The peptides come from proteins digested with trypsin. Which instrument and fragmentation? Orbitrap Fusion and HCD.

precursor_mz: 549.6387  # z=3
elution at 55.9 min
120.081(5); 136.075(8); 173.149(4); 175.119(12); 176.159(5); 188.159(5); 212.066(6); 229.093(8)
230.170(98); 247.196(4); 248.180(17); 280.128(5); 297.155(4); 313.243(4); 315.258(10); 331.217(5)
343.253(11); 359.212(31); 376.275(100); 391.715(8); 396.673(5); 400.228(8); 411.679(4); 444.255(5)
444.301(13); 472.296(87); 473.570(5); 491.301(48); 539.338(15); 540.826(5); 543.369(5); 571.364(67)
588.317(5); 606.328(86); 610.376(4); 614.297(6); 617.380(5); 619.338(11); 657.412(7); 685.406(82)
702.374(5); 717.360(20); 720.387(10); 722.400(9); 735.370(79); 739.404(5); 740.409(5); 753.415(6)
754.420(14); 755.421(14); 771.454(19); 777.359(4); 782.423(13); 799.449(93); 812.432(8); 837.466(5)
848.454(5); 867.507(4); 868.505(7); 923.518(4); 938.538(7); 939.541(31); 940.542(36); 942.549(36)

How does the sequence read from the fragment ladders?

The neutral mass is 1645.894 Da for the 3+ precursor at m/z 549.6387.

y series, C-terminal residue first, counted from water plus a proton (19.018):
y1 376.275: +357.257 = K(+229.16)
y2 491.301: +115.026 = D
y3 606.328: +115.027 = D
y4 735.370: +129.042 = E
y5 848.454: +113.084 = L/I
Remainder from the last y ion to MH+: 798.45 = residues left unassigned

b series from the N-terminal end, starting value H+ (1.007):
b1 359.212: +358.205 = E with the terminal +229.16
b2 472.296: +113.084 = L/I
b3 571.364: +99.068 = V
b4 685.406: +114.042 = N
b5 799.449: +114.043 = N

[+229.1629]-EIVNNLEDDK[+229.1629] is the matched peptide, and its calculated mass is 1645.893 Da. The ladders do not distinguish L from I.

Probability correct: 99%
Peak identities: 229.093: int NN, 230.170: cleaved tag, 331.217: a1, 359.212: b1, 376.275: y1, 444.301: a2, 472.296: b2, 491.301: y2, 543.369: a3, 571.364: b3, 588.317: y3-H2O, 606.328: y3, 657.412: a4, 685.406: b4, 717.360: y4-H2O, 735.370: y4, 771.454: a5, 782.423: b5-NH3, 799.449: b5, 848.454: y5